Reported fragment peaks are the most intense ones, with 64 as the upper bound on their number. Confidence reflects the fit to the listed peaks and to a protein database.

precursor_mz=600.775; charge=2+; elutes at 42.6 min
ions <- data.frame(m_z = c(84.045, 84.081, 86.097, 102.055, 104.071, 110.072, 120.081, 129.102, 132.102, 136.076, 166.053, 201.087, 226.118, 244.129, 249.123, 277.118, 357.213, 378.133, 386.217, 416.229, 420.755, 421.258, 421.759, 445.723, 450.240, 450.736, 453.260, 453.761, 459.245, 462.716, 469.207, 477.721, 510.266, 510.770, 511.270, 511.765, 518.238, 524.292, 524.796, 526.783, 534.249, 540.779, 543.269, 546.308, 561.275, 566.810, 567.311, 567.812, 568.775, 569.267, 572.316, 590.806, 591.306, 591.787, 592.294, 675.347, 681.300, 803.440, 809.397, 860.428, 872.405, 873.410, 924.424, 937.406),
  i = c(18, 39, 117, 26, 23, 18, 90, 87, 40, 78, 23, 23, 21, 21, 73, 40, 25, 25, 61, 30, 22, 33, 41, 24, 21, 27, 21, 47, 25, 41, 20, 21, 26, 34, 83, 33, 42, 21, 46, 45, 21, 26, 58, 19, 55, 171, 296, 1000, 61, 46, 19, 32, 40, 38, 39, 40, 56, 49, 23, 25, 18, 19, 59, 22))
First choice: FEDKFRPDM[Oxidation]
Probability correct: 90%
Other possibilities: nothing close
Modifications: oxidation on M9 | Backbone bonds with an ion: 5 of 8 | Source protein: Proteasome subunit beta type-7 (PSMB7, Q99436) | Taxon: Homo sapiens | Stretches of unproven order: F1-E2, F5-R6, P7-D8
Annotation: imm(E-H2O) at 84.045, imm(K-NH3) at 84.081, imm(E) at 102.055, imm(F) at 120.081, y1+ at 166.053, a2+ at 249.123, b2+ at 277.118, y3+ at 378.133, y7++ at 462.716, p-CH4SO++ at 568.775, y5+ at 681.300, y6+ at 809.397, y7-CH4SO+ at 860.428, y7+ at 924.424

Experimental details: The sample under study is from Homo sapiens. Recorded for this sample: strain: HMy2.C1R transfected with HLA-B*40:02; material: B lymphoblastoid cells; extract: HLA class I-bound peptides (W6/32 immunoaffinity, acid elution). Was there a digestion step? No, the peptides were measured without protease treatment. Acquisition: HCD on Q Exactive.